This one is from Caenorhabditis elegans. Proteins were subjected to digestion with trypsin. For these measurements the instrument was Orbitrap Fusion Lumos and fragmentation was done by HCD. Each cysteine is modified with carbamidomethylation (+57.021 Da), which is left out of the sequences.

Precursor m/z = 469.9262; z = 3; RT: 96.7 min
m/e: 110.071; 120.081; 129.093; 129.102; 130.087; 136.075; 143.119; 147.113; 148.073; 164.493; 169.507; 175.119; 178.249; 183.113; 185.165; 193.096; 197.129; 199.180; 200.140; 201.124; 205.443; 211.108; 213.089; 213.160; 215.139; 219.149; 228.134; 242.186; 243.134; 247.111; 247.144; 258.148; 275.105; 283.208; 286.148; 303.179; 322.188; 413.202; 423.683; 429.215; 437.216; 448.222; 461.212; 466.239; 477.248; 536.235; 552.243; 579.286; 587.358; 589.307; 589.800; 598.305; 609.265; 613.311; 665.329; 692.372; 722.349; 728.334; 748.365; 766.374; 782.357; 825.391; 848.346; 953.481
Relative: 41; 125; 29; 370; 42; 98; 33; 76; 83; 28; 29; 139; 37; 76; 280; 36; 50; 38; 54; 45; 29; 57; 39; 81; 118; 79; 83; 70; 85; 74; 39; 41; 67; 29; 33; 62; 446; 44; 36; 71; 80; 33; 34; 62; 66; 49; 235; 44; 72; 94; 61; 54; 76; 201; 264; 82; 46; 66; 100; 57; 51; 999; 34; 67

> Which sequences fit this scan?
VLELKPDFYGAR
Confidence: 99%
Competing matches: none

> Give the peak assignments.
[(175.12, "y(1) +R"), (303.18, "y(3) +GA"), (466.24, "y(4) +Y"), (613.31, "y(5) +F"), (728.33, "y(6) +D"), (825.39, "y(7) +P"), (413.20, "y(7)^2"), (953.48, "y(8) +K"), (477.25, "y(8)^2"), (598.31, "y(10)^2 +EL"), (213.16, "b(2) +VL"), (286.15, "y(3)-NH3"), (589.31, "y(10)-H2O^2"), (589.80, "y(10)-NH3^2"), (185.17, "a(2)"), (213.09, "internal PD"), (215.14, "internal LE-CO"), (242.19, "internal LK"), (243.13, "internal LE"), (120.08, "immonium F"), (136.08, "immonium Y")]

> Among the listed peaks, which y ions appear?
y1, y3, y4, y5, y6, y7, y8 and y10.